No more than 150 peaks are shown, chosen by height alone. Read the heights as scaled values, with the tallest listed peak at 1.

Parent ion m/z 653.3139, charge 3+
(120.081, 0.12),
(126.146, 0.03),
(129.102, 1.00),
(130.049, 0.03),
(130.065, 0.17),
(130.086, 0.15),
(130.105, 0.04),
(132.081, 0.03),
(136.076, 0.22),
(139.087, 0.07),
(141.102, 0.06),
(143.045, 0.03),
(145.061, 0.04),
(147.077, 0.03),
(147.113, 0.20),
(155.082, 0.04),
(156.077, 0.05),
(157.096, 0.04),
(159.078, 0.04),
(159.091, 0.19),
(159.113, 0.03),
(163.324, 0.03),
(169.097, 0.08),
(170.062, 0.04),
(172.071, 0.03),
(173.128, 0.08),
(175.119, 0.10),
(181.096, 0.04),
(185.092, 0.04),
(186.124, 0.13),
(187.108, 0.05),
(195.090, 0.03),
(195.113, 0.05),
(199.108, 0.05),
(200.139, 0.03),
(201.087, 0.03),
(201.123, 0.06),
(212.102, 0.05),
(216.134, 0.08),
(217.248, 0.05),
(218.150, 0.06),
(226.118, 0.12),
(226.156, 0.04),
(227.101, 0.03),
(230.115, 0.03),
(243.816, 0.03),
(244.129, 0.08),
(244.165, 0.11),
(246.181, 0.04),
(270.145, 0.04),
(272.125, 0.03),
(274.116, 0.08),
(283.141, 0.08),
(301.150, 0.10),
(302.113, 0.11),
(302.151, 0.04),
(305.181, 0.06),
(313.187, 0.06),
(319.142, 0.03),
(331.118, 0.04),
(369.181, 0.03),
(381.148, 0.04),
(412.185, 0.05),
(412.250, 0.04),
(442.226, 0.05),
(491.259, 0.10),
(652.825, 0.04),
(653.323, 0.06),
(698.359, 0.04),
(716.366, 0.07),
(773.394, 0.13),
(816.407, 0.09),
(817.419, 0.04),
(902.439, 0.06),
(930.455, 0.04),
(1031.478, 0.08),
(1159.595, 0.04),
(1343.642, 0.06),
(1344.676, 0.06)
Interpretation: GKDWQPSKEEGPQWSAK, 90%
Molecular formula: C87H128N24O28 | Bond coverage: 11 of 16 | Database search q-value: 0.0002 | Residues whose order the peaks leave open: G1-K2, W4-Q5, P6-K8, P12-Q13
Ion assignments:
y1-H2O 129.102
y1-NH3 130.086
y1 147.113
imm. W 159.091
b2-NH3 169.097
b2 186.124
y2-H2O 200.139
y2-NH3 201.123
y2 218.150
b3-H2O 283.141
b3 301.150
b3 iso1 302.151
y3 305.181
PSK internal 313.187
EGPQ internal 412.185
PSKE internal 442.226
y4 491.259
precursor+++ 653.323
y6-H2O 698.359
y6 716.366
y7 773.394
y8 902.439
y9 1031.478
y12 1343.642

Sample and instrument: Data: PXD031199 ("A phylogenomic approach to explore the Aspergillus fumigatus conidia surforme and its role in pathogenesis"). Experimental condition: material: conidial surface peptides (trypsin shaving); medium: potato dextrose agar. Digestion enzyme: trypsin. Spectra were acquired on Q Exactive HF.